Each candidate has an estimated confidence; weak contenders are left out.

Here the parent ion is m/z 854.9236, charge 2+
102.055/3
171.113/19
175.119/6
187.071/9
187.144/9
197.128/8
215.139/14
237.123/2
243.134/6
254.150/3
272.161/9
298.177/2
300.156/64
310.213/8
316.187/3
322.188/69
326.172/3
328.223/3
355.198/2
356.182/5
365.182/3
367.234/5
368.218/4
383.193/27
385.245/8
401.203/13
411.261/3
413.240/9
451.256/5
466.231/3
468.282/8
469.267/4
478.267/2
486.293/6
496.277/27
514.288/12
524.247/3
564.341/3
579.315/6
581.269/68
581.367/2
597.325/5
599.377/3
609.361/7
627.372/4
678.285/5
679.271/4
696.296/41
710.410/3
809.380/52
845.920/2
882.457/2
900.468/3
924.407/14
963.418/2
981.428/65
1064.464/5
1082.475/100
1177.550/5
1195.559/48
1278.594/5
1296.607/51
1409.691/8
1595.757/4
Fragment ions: 175.12: y1, 322.19: y2, 524.25: y4, 581.27: y5, 696.30: y6, 809.38: y7, 924.41: y8, 981.43: y9, 1082.48: y10, 1195.56: y11, 1296.61: y12, 1409.69: y13, 1595.76: y15, 171.11: b2, 300.16: b3, 413.24: b4, 514.29: b5, 627.37: b6, 900.47: b9, 678.29: y6-H2O, 679.27: y6-NH3, 963.42: y9-H2O, 1064.46: y10-H2O, 1177.55: y11-H2O, 1278.59: y12-H2O, 496.28: b5-H2O, 609.36: b6-H2O, 710.41: b7-H2O, 882.46: b9-H2O, 272.16: a3, 385.25: a4, 486.29: a5, 599.38: a6, 845.92: prec-H2O^2, 187.07: int(GE), 187.14: int(LT-CO), 197.13: int(LT-H2O), 215.14: int(LT), 243.13: int(EL), 298.18: int(TLT-H2O), 310.21: int(LTL-H2O), 316.19: int(TLT), 328.22: int(LTL), 401.20: int(GELT), 102.06: imm. E
Shortlist:
1. IGELTLTGDIN[+0.9840]GSDFR (high)
PTMs: deamidation on N11; Molecular formula: C73H117N19O28; Calculated mass: 1707.8315 Da; Matched intensity: 89%; Residues the ladder does not order: S13-D14

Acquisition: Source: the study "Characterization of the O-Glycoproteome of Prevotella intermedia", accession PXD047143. The sample originates from Prevotella intermedia ATCC 25611 = DSM 20706. The sample: strain: ATCC 25611. The peptides result from digestion with trypsin. Data were collected on Orbitrap Fusion Lumos.